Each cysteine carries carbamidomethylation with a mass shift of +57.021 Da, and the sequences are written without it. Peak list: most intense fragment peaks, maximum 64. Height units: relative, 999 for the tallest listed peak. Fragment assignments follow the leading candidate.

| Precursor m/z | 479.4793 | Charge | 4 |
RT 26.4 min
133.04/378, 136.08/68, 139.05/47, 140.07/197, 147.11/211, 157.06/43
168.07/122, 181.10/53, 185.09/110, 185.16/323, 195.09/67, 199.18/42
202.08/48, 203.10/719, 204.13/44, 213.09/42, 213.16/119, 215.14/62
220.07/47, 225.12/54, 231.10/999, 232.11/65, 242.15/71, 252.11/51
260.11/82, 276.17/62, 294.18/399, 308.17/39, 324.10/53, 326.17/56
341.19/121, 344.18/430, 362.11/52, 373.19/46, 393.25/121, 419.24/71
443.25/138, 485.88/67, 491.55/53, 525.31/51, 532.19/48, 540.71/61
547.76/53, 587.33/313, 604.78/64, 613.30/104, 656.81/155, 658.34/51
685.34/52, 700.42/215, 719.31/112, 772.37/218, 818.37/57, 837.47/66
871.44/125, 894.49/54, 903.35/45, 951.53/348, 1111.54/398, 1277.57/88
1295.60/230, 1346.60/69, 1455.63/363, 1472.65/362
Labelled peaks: 147.11 = y1+ | 294.18 = y2+ | 393.25 = y3+ | 587.33 = y5+ | 700.42 = y6+ | 837.47 = y7+ | 419.24 = y7++ | 894.49 = y8+ | 951.53 = y9+ | 1111.54 = y10+ | 613.30 = y11++ | 656.81 = y12++ | 1472.65 = y13+ | 491.55 = y13+++ | 231.10 = b2+ | 344.18 = b3+ | 443.25 = b4+ | 276.17 = y2-H2O+ | 547.76 = y10-NH3++ | 604.78 = y11-NH3++ | 1295.60 = y12-NH3+ | 1455.63 = y13-NH3+ | 213.09 = b2-H2O+ | 326.17 = b3-H2O+ | 203.10 = a2+ | 185.16 = int(IV-CO) | 195.09 = int(GH) | 202.08 = int(SN) | 213.16 = int(IV) | 232.11 = int(VC-CO) | 252.11 = int(GGH) | 260.11 = int(VC) | 308.17 = int(GHL) | 362.11 = int(CSN) | 373.19 = int(IVC) | 133.04 = Imm-C(cam)
Possible identities:
  TEIVCSNCGGHLGHVFK | 99%
Modifications: only the fixed ones; Molecular formula: C81H127N25O25S2; Error: +0.2 ppm; Intensity explained: 77%; Protein's organism: Sordaria macrospora
Probable second peptide in the scan: LQYCVSCAIHGK (3+, m/z 479.23): 204.13 = y2+ | 242.15 = b2+ | 341.19 = y3+ | 525.31 = y5+ | 772.37 = y7+ | 871.44 = y8+

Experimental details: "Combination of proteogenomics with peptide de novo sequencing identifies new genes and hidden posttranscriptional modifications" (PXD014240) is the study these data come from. Source organism: Sordaria macrospora. Sample conditions: strain: R19027 (wild type); genotype: wild type; genome: PRJNA391581; material: mycelium; time: 7 days; medium: BMM liquid medium; method: trypsin digestion, pH 8. Proteolysis was carried out with trypsin.